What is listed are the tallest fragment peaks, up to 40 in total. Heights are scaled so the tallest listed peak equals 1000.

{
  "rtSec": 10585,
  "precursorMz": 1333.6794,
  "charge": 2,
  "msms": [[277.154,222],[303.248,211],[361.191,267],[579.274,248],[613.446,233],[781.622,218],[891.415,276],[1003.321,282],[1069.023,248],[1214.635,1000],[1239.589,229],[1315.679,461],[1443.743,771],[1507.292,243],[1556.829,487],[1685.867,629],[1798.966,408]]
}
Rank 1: YLTDLDFIEIQTPILTSSSPEGAR 90%
Mods: none; Chemical formula: C119H188N28O41; Calculated monoisotopic mass: 2665.3487 Da; Precursor error: -1.7 ppm; Explained intensity: 66%; Taxon: Chlorobaculum tepidum; Precursor neutral mass: 2665.344 Da; Residues the ladder does not order: Y1-L2, T3-F7, P13-L15, T16-R24
Annotation:
- y9, 891.415
- y12 +PIL, 1214.635
- y13 +T, 1315.679
- y14 +Q, 1443.743
- y15 +I, 1556.829
- y16 +E, 1685.867
- y17 +I, 1798.966
- b2 +YL, 277.154

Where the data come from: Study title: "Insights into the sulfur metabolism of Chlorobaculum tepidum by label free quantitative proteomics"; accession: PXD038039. Material from Chlorobaculum tepidum TLS was analysed. Experimental condition: material: whole cell lysate; time: 40 hours post incubation. The proteins had been digested by trypsin. Peptides were fragmented with HCD.